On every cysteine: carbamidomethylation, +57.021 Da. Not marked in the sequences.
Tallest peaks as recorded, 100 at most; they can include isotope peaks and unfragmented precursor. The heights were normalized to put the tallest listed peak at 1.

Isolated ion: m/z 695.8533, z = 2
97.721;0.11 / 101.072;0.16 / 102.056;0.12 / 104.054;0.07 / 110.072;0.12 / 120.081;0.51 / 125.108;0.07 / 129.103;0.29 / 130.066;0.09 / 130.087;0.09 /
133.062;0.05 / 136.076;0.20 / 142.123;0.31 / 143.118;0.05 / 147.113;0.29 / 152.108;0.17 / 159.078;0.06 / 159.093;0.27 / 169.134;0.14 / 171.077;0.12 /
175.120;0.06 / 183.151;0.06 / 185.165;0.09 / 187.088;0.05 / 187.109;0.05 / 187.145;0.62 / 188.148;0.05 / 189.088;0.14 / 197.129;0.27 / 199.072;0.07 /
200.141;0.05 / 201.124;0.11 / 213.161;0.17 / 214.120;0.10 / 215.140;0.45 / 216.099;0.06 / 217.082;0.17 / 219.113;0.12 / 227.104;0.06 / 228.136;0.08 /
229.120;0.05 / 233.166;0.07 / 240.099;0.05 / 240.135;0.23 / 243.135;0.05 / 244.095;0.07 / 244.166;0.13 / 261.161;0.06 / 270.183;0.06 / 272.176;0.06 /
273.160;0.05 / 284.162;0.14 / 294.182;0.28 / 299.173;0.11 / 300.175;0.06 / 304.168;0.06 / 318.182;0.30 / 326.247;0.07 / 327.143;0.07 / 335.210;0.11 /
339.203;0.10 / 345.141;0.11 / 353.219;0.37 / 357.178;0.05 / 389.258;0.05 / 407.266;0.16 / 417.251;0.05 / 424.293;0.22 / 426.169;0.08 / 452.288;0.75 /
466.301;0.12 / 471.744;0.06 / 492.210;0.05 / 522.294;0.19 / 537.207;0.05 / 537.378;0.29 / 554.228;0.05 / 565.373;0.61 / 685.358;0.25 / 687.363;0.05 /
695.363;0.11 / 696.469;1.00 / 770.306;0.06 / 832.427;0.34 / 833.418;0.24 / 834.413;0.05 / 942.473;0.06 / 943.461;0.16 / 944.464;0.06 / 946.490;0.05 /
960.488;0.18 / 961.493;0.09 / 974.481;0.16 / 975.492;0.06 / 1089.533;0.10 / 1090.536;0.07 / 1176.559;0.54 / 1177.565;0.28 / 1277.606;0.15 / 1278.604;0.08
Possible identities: {"LTSEQFYDIFK": "99%"}
Modifications: none
Molecular formula: C66H95N13O20
Theoretical neutral mass: 1389.6816 Da
Precursor mass error: +7.5 ppm
Matched intensity: 42%
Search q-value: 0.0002
Species: Nematostella vectensis
Precursor neutral mass: 1389.692 Da
Ion assignments: Q immonium (101.072), E immonium (102.056), F immonium (120.081), y1-H2O (129.103), y1-NH3 (130.087), Y immonium (136.076), y1 (147.113), a2 (187.145), a2 iso1 (188.148), b2-H2O (197.129), b2 (215.140), b3-H2O (284.162), y2 (294.182), int. SEQ (345.141), y3-H2O (389.258), y3 (407.266), int. FYD (426.169), y7-H2O++ (471.744), int. SEQF (492.210), y4 (522.294), int. QFYD (554.228), y5 (685.358), y6 (832.427), y7-H2O (942.473), y7-NH3 (943.461), y7-NH3 iso1 (944.464), y7 (960.488), y7 iso1 (961.493), y8 (1089.533), y8 iso1 (1090.536), y9 (1176.559), y9 iso1 (1177.565), y10 (1277.606), y10 iso1 (1278.604)

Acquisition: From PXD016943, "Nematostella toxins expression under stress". The sample originates from Nematostella vectensis. Conditions of this sample: material: whole polyps (3 females pooled); strain: North Carolina population; treatment: control (20 °C, normal conditions). enzyme=trypsin. MS2 spectra: HCD, acquired on Q Exactive.